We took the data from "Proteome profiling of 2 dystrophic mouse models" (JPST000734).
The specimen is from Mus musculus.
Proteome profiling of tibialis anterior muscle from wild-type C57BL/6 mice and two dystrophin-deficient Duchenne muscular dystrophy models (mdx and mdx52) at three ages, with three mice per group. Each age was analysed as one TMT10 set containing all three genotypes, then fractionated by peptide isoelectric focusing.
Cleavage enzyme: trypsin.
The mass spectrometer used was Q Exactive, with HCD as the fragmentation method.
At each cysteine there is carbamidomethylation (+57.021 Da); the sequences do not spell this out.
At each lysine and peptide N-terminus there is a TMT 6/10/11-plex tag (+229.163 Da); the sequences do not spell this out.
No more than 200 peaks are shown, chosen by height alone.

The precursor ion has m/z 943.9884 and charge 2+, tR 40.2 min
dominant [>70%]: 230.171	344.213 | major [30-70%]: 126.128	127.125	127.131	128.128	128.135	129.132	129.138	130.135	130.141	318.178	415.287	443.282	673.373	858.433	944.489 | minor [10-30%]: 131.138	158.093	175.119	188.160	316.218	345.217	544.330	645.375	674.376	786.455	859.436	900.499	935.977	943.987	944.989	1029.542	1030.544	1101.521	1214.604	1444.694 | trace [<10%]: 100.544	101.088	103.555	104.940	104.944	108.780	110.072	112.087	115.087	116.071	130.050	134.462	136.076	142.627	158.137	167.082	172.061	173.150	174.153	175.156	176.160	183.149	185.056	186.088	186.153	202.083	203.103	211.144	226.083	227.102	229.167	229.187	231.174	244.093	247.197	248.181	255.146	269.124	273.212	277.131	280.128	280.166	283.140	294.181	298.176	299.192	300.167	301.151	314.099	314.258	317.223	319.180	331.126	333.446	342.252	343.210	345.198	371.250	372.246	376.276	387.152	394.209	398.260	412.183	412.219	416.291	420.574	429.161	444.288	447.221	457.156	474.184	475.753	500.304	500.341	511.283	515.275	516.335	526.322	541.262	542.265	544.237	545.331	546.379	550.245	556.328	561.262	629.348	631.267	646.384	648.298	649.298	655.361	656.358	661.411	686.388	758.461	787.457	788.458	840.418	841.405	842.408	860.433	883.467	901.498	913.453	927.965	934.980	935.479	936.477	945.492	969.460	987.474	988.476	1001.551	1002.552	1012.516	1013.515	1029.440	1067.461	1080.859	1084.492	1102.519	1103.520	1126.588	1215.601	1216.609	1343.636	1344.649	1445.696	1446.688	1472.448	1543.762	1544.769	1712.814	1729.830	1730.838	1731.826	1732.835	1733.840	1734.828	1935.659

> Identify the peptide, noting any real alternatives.
#1 NVTELNEPLSNEE[+14.0157]R (confidence 0.90)

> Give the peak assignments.
mz,ion
344.213,b1
230.171,whole tag
858.433,y7
673.373,b4
130.135,reporter
944.489,p²⁺ iso1
318.178,y2
128.135,reporter
127.131,reporter
443.282,b2
415.287,a2
128.128,reporter
129.138,reporter
126.128,reporter
130.141,reporter
127.125,reporter
129.132,reporter
943.987,p²⁺
175.119,y1
131.138,reporter
316.218,a1
944.989,p²⁺ iso2
859.436,y7 iso1
900.499,b6
1029.542,b7
544.330,b3
786.455,b5
674.376,b4 iso1
345.217,b1 iso1
1030.544,b7 iso1
1214.604,y10
1444.694,y12
935.977,p-NH3²⁺ iso1
645.375,a4
1101.521,y9
158.093,y1-NH3
901.498,b6 iso1
655.361,b4-H2O
1001.551,a7
1445.696,y12 iso1
935.479,p-NH3²⁺
526.322,b3-H2O
841.405,y7-NH3
231.174,whole tag iso1
648.298,y5
444.288,b2 iso1
301.151,y2-NH3
987.474,y8
545.331,b3 iso1
183.149,int(PL-CO)
1215.601,y10 iso1
416.291,a2 iso1
1102.519,y9 iso1
842.408,y7-NH3 iso1
244.093,int(NE)
319.180,y2 iso1
860.433,y7 iso2
544.237,y4-NH3
1084.492,y9-NH3
787.457,b5 iso1
1343.636,y11
300.167,y2-H2O
331.126,int(SNE)
1012.516,b7-NH3
1446.688,y12 iso2
211.144,int(PL)
112.087,immonium R-NH3
969.460,y8-H2O
646.384,a4 iso1
202.083,int(SN)
1544.769,y13 iso1
298.176,int(PLS)
1344.649,y11 iso1
280.166,int(PLS-H2O)
934.980,p-H2O²⁺
1543.762,y13
541.262,int(PLSNE)
317.223,a1 iso1
758.461,a5
936.477,p-NH3²⁺ iso2
561.262,y4
1216.609,y10 iso2
649.298,y5 iso1
1013.515,b7-NH3 iso1
1002.552,a7 iso1
656.358,b4-H2O iso1
988.476,y8 iso1
788.458,b5 iso2
412.219,int(PLSN)
945.492,p²⁺ iso3
474.184,int(SNEE[+14.0157])
883.467,b6-NH3
226.083,int(NE-H2O)
840.418,y7-H2O
516.335,a3
1103.520,y9 iso2
227.102,int(EP)
447.221,y3
1126.588,b8
542.265,int(PLSNE) iso1
387.152,int(NEE[+14.0157])
631.267,y5-NH3